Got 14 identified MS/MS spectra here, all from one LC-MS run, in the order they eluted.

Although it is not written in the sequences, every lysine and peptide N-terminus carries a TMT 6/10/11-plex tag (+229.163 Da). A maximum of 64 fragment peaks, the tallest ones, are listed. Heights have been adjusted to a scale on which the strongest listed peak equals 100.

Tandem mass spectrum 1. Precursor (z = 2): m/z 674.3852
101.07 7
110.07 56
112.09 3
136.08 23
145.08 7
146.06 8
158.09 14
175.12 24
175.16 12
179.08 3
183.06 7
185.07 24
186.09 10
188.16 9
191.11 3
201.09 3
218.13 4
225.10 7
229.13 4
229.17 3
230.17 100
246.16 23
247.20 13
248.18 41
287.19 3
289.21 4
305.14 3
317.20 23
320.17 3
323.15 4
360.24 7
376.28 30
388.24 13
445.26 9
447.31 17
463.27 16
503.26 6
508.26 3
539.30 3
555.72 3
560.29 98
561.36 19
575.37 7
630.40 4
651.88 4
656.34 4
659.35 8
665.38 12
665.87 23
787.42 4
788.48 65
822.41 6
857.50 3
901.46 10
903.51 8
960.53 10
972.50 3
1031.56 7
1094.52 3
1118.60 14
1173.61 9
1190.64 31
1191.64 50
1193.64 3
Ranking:
1. SAGDNINAK: 0.99
Bonds covered: 7 of 8
From protein: 60S ribosomal protein L30e, putative (PF3D7_1019400, Q8IJK8)
Labelled peaks:
mz,ion
230.17,cleaved tag
289.21,a1
317.20,b1
360.24,a2
376.28,y1
388.24,b2
445.26,b3
447.31,y2
560.29,b4
561.36,y3
665.38,p-H2O++
665.87,p-NH3++
787.42,b6
788.48,y5
901.46,b7
903.51,y6
960.53,y7
972.50,b8
1031.56,y8

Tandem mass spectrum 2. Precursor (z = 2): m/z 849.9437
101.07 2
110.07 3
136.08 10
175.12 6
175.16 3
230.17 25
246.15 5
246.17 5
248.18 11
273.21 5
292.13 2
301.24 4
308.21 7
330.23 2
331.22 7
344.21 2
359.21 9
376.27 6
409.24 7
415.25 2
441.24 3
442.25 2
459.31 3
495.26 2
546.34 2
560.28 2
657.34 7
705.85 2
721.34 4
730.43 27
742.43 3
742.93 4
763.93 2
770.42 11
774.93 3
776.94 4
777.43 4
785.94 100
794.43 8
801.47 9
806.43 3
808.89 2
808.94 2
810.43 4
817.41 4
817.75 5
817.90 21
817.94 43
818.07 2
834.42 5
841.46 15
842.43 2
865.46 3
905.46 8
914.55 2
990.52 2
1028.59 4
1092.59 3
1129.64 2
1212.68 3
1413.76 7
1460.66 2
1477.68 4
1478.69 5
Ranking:
1. EM(+15.99)TNLAPSSM(+15.99)K: 0.90
Bonds covered: 6 of 10
From protein: Actin-2 (ACT2, Q8ILW9)
Labelled peaks:
mz,ion
230.17,cleaved tag
331.22,a1
359.21,b1
376.27,y1
442.25,b2-CH4SO
459.31,y2-CH4SO
546.34,y3-CH4SO
657.34,b4-CH4SO
721.34,b4
730.43,y5-CH4SO
770.42,b5-CH4SO
794.43,y5
801.47,y6-CH4SO
806.43,a5
817.94,p-CH4SO++
834.42,b5
841.46,b6-CH4SO
865.46,y6
905.46,b6
914.55,y7-CH4SO
1028.59,y8-CH4SO
1092.59,y8
1129.64,y9-CH4SO

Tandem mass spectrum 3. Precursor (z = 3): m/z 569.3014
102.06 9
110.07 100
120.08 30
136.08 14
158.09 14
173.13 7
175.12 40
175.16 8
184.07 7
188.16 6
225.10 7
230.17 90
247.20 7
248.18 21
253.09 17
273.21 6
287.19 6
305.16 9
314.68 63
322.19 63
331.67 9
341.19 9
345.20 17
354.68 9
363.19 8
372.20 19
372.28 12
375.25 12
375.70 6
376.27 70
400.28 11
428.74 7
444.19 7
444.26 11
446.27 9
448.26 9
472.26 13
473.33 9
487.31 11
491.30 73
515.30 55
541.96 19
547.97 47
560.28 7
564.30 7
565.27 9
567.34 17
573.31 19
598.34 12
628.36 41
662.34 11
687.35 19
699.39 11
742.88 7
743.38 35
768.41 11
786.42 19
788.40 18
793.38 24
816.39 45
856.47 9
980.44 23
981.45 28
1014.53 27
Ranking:
1. GIDM(+15.99)TSLDHDK: 0.99
Bonds covered: 10 of 10
From protein: V-type proton ATPase catalytic subunit A (vapA, Q76NM6)
Labelled peaks:
mz,ion
110.07,imm(H)
230.17,cleaved tag
287.19,b1
314.68,y3++
363.19,y4-H2O++
372.20,y4++
372.28,a2
376.27,y1
400.28,b2
428.74,y5++
472.26,y6++
487.31,a3
491.30,y2
515.30,b3
547.97,p-CH4SO+++
598.34,b4-CH4SO
628.36,y3
662.34,b4
699.39,b5-CH4SO
743.38,y4
786.42,b6-CH4SO
856.47,y5
1014.53,b8-CH4SO

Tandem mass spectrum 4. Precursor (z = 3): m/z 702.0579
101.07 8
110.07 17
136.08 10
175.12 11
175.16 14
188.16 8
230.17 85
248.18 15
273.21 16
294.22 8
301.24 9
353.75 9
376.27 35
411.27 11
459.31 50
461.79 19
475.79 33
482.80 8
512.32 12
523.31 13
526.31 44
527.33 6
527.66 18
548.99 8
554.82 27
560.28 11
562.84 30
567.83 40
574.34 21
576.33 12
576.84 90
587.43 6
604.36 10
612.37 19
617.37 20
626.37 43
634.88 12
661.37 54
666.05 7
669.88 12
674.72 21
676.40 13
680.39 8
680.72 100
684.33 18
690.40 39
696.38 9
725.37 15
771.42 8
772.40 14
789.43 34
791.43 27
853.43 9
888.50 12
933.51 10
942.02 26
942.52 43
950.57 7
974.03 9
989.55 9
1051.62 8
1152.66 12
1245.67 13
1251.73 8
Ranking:
1. KFSETTVQSDM(+15.99)K: 0.99
Bonds covered: 9 of 11
From protein: Heat shock 70 kDa protein (PF3D7_0831700, K7NTP5)
Labelled peaks:
mz,ion
101.07,imm(Q)
230.17,cleaved tag
294.22,b1++
376.27,y1
411.27,b3++
459.31,y2-CH4SO
475.79,b4++
523.31,y2
526.31,b5++
567.83,b6-H2O++
574.34,y3-CH4SO
576.84,b6++
587.43,b1
617.37,b7-H2O++
626.37,b7++
661.37,y4-CH4SO
680.72,p-CH4SO+++
690.40,b8++
696.38,p-NH3+++
725.37,y4
789.43,y5-CH4SO
791.43,b10++
853.43,y5
888.50,y6-CH4SO
950.57,b4
989.55,y7-CH4SO
1051.62,b5
1152.66,b6
1251.73,b7

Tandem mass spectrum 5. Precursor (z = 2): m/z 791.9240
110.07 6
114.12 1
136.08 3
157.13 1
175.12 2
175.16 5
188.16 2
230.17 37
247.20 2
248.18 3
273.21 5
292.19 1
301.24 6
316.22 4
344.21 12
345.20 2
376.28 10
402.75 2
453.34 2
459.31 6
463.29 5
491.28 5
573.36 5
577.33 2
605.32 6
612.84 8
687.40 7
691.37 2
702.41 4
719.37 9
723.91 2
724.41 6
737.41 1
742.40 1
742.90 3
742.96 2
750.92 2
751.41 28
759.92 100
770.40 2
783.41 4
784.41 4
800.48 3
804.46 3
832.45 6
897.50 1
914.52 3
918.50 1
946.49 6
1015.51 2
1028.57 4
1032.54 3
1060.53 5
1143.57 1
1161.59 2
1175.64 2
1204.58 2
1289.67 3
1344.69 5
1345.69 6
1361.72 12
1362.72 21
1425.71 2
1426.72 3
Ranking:
1. NFNNLNNM(+15.99)K: 0.99
Bonds covered: 8 of 8
From protein: Uncharacterized protein MAL13P1.336 (MAL13P1.336, Q8ID39)
Labelled peaks:
mz,ion
230.17,cleaved tag
316.22,a1
344.21,b1
376.28,y1
459.31,y2-CH4SO
463.29,a2
491.28,b2
573.36,y3-CH4SO
577.33,a3
605.32,b3
687.40,y4-CH4SO
691.37,a4
719.37,b4
759.92,p-CH4SO++
783.41,p-NH3++
800.48,y5-CH4SO
804.46,a5
832.45,b5
914.52,y6-CH4SO
918.50,a6
946.49,b6
1028.57,y7-CH4SO
1032.54,a7
1060.53,b7
1143.57,b8-CH4SO
1175.64,y8-CH4SO

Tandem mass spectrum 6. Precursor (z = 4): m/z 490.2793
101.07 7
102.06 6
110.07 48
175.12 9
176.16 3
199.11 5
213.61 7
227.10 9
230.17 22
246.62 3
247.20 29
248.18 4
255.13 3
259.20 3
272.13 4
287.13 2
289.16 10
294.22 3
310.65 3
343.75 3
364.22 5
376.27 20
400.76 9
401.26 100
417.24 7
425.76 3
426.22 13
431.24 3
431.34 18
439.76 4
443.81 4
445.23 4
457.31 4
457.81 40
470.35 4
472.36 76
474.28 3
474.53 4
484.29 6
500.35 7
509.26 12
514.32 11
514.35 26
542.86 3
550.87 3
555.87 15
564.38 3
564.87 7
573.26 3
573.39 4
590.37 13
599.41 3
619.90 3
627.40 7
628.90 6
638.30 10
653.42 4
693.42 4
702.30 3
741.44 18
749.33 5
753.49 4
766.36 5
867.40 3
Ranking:
1. KVDILTQEM(+15.99)HNR: 0.99
Bonds covered: 11 of 11
Labelled peaks:
mz,ion
101.07,imm(Q)
102.06,imm(E)
110.07,imm(H)
175.12,y1
213.61,y3++
230.17,cleaved tag
255.13,y4-CH4SO++
272.13,y2-NH3
287.13,y4++
289.16,y2
294.22,b1++
343.75,b2++
401.26,b3++
426.22,y3
457.81,b4++
474.28,p-CH4SO++++
474.53,p-CH4SO++++ iso1
509.26,y4-CH4SO
514.35,b5++
555.87,b6-H2O++
564.87,b6++
573.26,y4
619.90,b7-H2O++
628.90,b7++
638.30,y5-CH4SO
693.42,b8++
702.30,y5
766.36,y6-CH4SO
867.40,y7-CH4SO

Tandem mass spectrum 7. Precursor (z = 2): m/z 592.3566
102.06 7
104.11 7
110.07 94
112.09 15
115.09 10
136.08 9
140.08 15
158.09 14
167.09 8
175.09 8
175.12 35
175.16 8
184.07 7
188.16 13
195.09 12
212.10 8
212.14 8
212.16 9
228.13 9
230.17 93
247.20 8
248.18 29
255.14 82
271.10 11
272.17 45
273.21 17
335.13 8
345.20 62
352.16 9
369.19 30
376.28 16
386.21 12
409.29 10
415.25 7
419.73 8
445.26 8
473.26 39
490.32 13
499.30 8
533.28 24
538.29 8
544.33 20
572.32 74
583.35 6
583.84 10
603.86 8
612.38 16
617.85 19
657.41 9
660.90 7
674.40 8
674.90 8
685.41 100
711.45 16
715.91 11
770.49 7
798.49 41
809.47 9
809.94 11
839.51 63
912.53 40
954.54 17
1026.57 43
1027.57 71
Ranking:
1. DQVLINPR: 0.99
Bonds covered: 7 of 7
From protein: CLASP domain-containing protein, putative (PF3D7_1449100, Q8IKY3)
Labelled peaks:
mz,ion
112.09,imm(R-NH3)
158.09,y1-NH3
175.12,y1
212.10,NP internal
228.13,QV internal
230.17,cleaved tag
255.14,y2-NH3
272.17,y2
345.20,b1
369.19,y3-NH3
386.21,y3
445.26,a2
473.26,b2
499.30,y4
544.33,a3
572.32,b3
583.35,p-H2O++
583.84,p-NH3++
612.38,y5
657.41,a4
685.41,b4
711.45,y6
770.49,a5
798.49,b5
839.51,y7
912.53,b6

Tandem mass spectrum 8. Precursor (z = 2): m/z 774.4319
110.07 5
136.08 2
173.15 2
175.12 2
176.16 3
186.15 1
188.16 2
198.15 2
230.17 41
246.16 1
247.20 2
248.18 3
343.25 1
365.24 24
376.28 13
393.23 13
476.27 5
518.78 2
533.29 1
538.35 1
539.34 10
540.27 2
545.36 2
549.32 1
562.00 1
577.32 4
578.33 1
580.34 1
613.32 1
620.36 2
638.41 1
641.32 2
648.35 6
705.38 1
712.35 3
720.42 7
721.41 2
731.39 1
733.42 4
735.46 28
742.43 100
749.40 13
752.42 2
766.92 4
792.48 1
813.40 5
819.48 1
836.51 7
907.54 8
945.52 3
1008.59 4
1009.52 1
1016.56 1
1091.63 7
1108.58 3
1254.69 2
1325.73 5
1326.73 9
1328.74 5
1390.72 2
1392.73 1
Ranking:
1. YM(+15.99)TATPVYK: 0.99
Bonds covered: 8 of 8
Labelled peaks:
mz,ion
136.08,imm(Y)
230.17,cleaved tag
365.24,a1
376.28,y1
393.23,b1
476.27,b2-CH4SO
539.34,y2
540.27,b2
577.32,b3-CH4SO
613.32,a3
638.41,y3
641.32,b3
648.35,b4-CH4SO
712.35,b4
735.46,y4
742.43,p-CH4SO++
749.40,b5-CH4SO
813.40,b5
819.48,y5-NH3
836.51,y5
907.54,y6
945.52,b7-CH4SO
1008.59,y7
1009.52,b7
1091.63,y8-CH4SO
1108.58,b8-CH4SO

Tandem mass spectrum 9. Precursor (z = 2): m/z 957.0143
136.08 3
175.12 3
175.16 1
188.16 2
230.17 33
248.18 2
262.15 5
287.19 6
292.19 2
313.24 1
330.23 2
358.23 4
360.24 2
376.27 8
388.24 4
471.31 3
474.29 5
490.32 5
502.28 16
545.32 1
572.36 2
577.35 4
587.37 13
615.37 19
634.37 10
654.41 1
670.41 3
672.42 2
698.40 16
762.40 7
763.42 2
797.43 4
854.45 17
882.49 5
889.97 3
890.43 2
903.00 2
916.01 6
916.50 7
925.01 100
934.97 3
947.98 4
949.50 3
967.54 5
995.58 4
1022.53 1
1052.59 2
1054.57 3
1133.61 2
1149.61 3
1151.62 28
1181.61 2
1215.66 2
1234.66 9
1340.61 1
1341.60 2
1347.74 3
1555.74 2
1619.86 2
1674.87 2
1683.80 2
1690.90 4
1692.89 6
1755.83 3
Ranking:
1. GTNLM(+15.99)PSIGYGSNK: 0.99
Bonds covered: 13 of 13
From protein: 60S ribosomal protein L32 (PF3D7_0903900, Q8I3B0)
Labelled peaks:
mz,ion
136.08,imm(Y)
230.17,cleaved tag
287.19,b1
360.24,a2
376.27,y1
388.24,b2
474.29,a3
490.32,y2
502.28,b3
577.35,y3
587.37,a4
615.37,b4
634.37,y4
698.40,b5-CH4SO
762.40,b5
797.43,y5
854.45,y6
882.49,b7-CH4SO
925.01,p-CH4SO++
967.54,y7
995.58,b8-CH4SO
1052.59,b9-CH4SO
1054.57,y8
1133.61,y9-H2O
1151.62,y9
1215.66,b10-CH4SO
1234.66,y10-CH4SO
1347.74,y11-CH4SO

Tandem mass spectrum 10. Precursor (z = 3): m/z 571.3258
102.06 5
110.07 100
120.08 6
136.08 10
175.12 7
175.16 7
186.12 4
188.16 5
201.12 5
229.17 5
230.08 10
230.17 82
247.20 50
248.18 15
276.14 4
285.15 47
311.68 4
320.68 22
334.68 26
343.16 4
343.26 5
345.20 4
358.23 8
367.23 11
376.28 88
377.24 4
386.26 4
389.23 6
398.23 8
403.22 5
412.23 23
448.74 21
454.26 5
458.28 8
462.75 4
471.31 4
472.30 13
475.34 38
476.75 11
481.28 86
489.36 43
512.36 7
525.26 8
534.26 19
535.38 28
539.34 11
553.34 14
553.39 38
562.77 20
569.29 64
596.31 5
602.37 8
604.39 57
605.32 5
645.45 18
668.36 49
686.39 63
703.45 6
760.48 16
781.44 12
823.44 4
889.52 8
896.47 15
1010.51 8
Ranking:
1. IEVDHEDGIVK: 0.99
Bonds covered: 9 of 10
From protein: Splicing factor 3B subunit 3, putative (PF3D7_1234800, Q8I574)
Labelled peaks:
mz,ion
102.06,imm(E)
110.07,imm(H)
230.17,cleaved tag
343.26,b1
376.28,y1
403.22,b5-H2O++
412.23,b5++
472.30,b2
475.34,y2
476.75,b6++
525.26,b7-H2O++
534.26,b7++
562.77,b8++
645.45,y4
686.39,b4
760.48,y5
823.44,b5
889.52,y6

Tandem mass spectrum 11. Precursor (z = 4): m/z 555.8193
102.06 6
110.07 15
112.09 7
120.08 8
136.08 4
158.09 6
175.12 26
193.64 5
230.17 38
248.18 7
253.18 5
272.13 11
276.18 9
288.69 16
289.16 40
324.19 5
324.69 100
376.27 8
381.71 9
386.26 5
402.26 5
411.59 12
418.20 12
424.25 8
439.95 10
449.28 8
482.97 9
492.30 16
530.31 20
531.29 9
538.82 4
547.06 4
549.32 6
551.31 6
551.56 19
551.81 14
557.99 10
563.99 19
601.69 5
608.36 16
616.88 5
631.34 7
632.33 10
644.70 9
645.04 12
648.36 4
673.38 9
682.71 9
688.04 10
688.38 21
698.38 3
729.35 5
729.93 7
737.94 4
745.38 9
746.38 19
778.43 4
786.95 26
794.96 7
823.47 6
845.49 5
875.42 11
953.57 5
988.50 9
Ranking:
1. RFDNIKLENTIENR: 0.99
Bonds covered: 12 of 13
Labelled peaks:
mz,ion
102.06,imm(E)
112.09,imm(R-NH3)
120.08,imm(F)
158.09,y1-NH3
175.12,y1
193.64,b1++
230.17,cleaved tag
272.13,y2-NH3
289.16,y2
324.69,b3++
381.71,b4++
411.59,b6+++
418.20,y3
449.28,b7+++
492.30,b8+++
530.31,b9+++
531.29,y4
551.31,p-H2O++++
551.56,p-NH3++++
551.81,p-NH3++++ iso1
563.99,b10+++
601.69,b11+++
608.36,b6-NH3++
616.88,b6++
631.34,b3-NH3
632.33,y5
644.70,b12+++
645.04,b12+++ iso1
648.36,b3
673.38,y9++
729.35,y6-NH3
729.93,y10++
737.94,b8++
745.38,b4-NH3
746.38,y6
778.43,y11-NH3++
786.95,y11++
794.96,b9++
845.49,b10++
875.42,y7
988.50,y8

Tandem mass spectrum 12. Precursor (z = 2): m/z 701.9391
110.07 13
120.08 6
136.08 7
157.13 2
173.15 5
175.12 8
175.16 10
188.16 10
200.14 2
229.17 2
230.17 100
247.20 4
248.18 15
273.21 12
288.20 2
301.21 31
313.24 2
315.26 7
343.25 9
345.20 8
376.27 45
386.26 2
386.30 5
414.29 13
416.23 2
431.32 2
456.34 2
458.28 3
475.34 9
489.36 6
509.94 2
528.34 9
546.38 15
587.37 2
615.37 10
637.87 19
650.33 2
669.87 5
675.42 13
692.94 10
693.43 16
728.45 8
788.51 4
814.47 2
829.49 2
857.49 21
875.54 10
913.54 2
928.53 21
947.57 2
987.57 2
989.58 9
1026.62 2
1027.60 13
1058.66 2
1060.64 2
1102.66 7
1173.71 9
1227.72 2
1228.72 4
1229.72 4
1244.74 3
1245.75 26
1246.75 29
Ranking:
1. ALNSLEAVK: 0.99
Bonds covered: 8 of 8
From protein: ATP-dependent RNA helicase DHX57, putative (PF3D7_0310500, O77360)
Labelled peaks:
mz,ion
230.17,cleaved tag
273.21,a1
301.21,b1
376.27,y1
386.30,a2
414.29,b2
475.34,y2
528.34,b3
546.38,y3
587.37,a4
615.37,b4
675.42,y4
692.94,p-H2O++
693.43,p-NH3++
728.45,b5
788.51,y5
829.49,a6
857.49,b6
875.54,y6
928.53,b7
989.58,y7
1027.60,b8
1102.66,y8

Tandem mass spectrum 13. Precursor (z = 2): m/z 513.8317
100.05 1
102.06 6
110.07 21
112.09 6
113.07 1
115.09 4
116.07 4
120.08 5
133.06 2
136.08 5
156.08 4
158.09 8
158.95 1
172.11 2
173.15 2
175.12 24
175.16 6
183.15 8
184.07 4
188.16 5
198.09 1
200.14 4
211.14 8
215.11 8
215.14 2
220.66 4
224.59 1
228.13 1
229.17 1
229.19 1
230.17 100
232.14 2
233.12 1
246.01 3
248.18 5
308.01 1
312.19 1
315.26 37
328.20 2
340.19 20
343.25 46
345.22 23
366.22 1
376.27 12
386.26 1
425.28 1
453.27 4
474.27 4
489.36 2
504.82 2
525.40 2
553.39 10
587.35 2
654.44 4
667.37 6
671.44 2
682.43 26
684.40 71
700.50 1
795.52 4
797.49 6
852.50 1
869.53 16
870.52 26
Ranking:
1. IPLEIGR: 0.99
Bonds covered: 6 of 6
From protein: VPS13 domain-containing protein, putative (PF3D7_1346400, C0H5H6)
Labelled peaks:
mz,ion
102.06,imm(E)
112.09,imm(R-NH3)
158.09,y1-NH3
175.12,y1
183.15,PL-CO internal
211.14,PL internal
215.11,y2-NH3
230.17,cleaved tag
232.14,y2
315.26,a1
328.20,y3-NH3
340.19,PLE internal
343.25,b1
345.22,y3
453.27,PLEI internal
474.27,y4
504.82,p-H2O++
525.40,a3
553.39,b3
587.35,y5
654.44,a4
667.37,y6-NH3
682.43,b4
684.40,y6
795.52,b5

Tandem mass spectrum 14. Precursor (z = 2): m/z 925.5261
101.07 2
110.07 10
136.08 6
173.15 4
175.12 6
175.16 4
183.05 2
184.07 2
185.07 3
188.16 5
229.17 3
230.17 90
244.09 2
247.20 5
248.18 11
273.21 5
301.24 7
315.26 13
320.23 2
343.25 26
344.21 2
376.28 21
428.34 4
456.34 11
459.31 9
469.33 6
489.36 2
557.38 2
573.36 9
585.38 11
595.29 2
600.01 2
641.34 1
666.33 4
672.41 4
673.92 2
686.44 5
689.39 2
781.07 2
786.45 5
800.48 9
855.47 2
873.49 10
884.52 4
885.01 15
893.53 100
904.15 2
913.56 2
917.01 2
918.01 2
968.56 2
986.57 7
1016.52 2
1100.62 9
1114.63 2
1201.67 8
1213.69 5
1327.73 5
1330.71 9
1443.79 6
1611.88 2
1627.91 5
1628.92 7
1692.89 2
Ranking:
1. LIESNSINLNM(+15.99)K: 0.99
Bonds covered: 11 of 11
From protein: DnaJ protein, putative (PF3D7_0823800, Q8IB72)
Labelled peaks:
mz,ion
230.17,cleaved tag
315.26,a1
343.25,b1
376.28,y1
428.34,a2
456.34,b2
459.31,y2-CH4SO
557.38,a3
573.36,y3-CH4SO
585.38,b3
672.41,b4
686.44,y4-CH4SO
786.45,b5
800.48,y5-CH4SO
855.47,b6-H2O
873.49,b6
893.53,p-CH4SO++
913.56,y6-CH4SO
917.01,p-NH3++
968.56,b7-H2O
986.57,b7
1100.62,b8
1201.67,y9-CH4SO
1213.69,b9
1327.73,b10
1330.71,y10-CH4SO

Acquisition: Biological source: Plasmodium falciparum. Schizont-stage infected erythrocytes purified, lysed; streptavidin pull-down of biotinylated proteins, on-bead trypsin digestion, TMT6plex labelling and pooling; nanoLC C18 (HSS T3), Q Exactive Plus, positive DDA. Sample details: material: schizont-infected erythrocytes; genotype: PfAIP-2xFKBP-GFP with mCherry-FRB-BirA* ligase; extract: streptavidin enrichment of biotinylated proteins; method: TMT labelling, nanoLC-MS/MS Q Exactive Plus, positive DDA; mixed samples: rapalog-treated and untreated. Peptides were produced with trypsin as the protease.